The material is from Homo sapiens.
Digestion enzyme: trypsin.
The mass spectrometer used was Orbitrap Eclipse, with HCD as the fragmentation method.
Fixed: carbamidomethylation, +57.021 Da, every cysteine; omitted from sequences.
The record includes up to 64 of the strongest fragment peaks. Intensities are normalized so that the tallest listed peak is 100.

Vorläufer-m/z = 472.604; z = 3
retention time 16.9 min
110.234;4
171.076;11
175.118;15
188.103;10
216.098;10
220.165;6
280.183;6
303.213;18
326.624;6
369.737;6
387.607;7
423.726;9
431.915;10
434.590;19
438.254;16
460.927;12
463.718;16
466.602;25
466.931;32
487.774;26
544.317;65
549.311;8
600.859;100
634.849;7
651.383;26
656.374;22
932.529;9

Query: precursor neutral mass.
1414.790 Da, i.e. (m/z − 1.00728) × 3.

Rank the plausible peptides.
NTLLKEREEKR
Match probability: 99%

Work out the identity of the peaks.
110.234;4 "?"
171.076;11 "?"
175.118;15 "y(1)"
188.103;10 "a(2)"
216.098;10 "b(2)"
220.165;6 "?"
280.183;6 "?"
303.213;18 "y(2)"
326.624;6 "?"
369.737;6 "?"
387.607;7 "?"
423.726;9 "y(6)^2"
431.915;10 "?"
434.590;19 "y(10)^3"
438.254;16 "?"
460.927;12 "?"
463.718;16 "?"
466.602;25 "p-18^3"
466.931;32 "p-17^3"
487.774;26 "y(7)^2"
544.317;65 "y(8)^2"
549.311;8 "?"
600.859;100 "y(9)^2"
634.849;7 "?"
651.383;26 "y(10)^2"
656.374;22 "?"
932.529;9 "?"